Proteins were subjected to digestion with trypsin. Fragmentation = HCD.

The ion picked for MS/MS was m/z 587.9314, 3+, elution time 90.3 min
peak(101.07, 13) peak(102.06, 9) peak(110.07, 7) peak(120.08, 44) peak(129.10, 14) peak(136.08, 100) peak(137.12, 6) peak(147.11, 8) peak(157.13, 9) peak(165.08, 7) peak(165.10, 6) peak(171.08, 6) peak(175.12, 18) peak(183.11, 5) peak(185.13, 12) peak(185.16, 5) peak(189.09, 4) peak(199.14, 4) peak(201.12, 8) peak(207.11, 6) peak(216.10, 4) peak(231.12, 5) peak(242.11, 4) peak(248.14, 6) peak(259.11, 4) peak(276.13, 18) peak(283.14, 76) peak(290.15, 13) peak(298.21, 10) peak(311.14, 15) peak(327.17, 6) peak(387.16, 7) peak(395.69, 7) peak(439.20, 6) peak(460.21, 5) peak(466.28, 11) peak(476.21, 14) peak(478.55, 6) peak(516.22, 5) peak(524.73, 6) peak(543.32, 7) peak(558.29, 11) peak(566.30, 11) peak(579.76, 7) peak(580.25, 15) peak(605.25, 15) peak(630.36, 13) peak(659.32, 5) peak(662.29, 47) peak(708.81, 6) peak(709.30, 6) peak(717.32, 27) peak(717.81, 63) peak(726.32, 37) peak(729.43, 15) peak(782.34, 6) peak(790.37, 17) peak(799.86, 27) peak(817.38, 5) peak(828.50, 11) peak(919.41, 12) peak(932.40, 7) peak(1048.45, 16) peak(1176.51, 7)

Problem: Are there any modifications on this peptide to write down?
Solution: Yes, it bears deamidation on N13.

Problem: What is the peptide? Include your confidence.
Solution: YFQFQEEGKEGEN[Deamidated]R
Reliability: 99%
Alternative assignments: none in contention

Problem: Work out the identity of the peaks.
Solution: [(175.12, "y1"), (290.15, "y2"), (476.21, "y4"), (605.25, "y5"), (790.37, "y7"), (395.69, "y7²⁺"), (919.41, "y8"), (460.21, "y8²⁺"), (1048.45, "y9"), (524.73, "y9²⁺"), (1176.51, "y10"), (662.29, "y11²⁺"), (726.32, "y12²⁺"), (799.86, "y13²⁺"), (311.14, "b2"), (439.20, "b3"), (516.22, "y9-NH3²⁺"), (579.76, "y10-H2O²⁺"), (580.25, "y10-NH3²⁺"), (717.32, "y12-H2O²⁺"), (717.81, "y12-NH3²⁺"), (283.14, "a2"), (248.14, "int FQ-CO"), (276.13, "int FQ"), (101.07, "Imm-Q"), (102.06, "Imm-E"), (120.08, "Imm-F"), (136.08, "Imm-Y")]

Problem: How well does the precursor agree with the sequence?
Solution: Compared with the calculated m/z (587.9287), the error amounts to +4.6 ppm.